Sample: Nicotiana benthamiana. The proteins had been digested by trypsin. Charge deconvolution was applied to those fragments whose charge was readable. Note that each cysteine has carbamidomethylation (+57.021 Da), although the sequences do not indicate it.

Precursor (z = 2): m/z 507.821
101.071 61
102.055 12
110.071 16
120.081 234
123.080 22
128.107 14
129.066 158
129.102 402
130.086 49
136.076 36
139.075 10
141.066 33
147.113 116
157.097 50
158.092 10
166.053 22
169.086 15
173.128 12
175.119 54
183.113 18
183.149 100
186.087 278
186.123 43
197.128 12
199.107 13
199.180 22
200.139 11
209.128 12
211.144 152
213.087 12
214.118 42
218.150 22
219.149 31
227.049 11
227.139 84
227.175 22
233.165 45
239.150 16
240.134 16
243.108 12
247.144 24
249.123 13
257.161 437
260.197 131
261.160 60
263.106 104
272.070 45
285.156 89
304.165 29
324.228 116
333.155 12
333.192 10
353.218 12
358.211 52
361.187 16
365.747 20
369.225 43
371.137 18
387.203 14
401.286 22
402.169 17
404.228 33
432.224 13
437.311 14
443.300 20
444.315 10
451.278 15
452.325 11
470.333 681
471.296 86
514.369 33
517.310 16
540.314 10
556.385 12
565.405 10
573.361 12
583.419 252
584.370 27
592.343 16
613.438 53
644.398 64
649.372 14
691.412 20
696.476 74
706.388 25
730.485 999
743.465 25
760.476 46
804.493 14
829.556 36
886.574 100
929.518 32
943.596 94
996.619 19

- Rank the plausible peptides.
  AGGVFLPIIK (0.99)

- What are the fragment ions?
  147.113: y1, 260.197: y2, 470.333: y4, 583.419: y5, 730.485: y6, 365.747: y6^2+, 829.556: y7, 886.574: y8, 943.596: y9, 129.066: b2, 186.087: b3, 285.156: b4, 432.224: b5, 129.102: y1-18, 130.086: y1-17, 452.325: y4-18, 101.071: a2, 158.092: a3, 257.161: a4, 404.228: a5, 157.097: internal GV, 183.149: internal LP-28, 199.180: internal II-28, 211.144: internal LP, 214.118: internal GGV, 219.149: internal VF-28, 227.175: internal II, 233.165: internal FL-28, 247.144: internal VF, 261.160: internal FL, 304.165: internal GVF, 324.228: internal LPI, 358.211: internal FLP, 361.187: internal GGVF, 437.311: internal LPII, 471.296: internal FLPI, 120.081: imm F

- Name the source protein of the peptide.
  Dicarboxylate transporter 2.1, chloroplastic-like (LOC104224956, A0A1U7W8P1, Nicotiana sylvestris), residues 254 to 263; number of other genes with the same peptide: 1.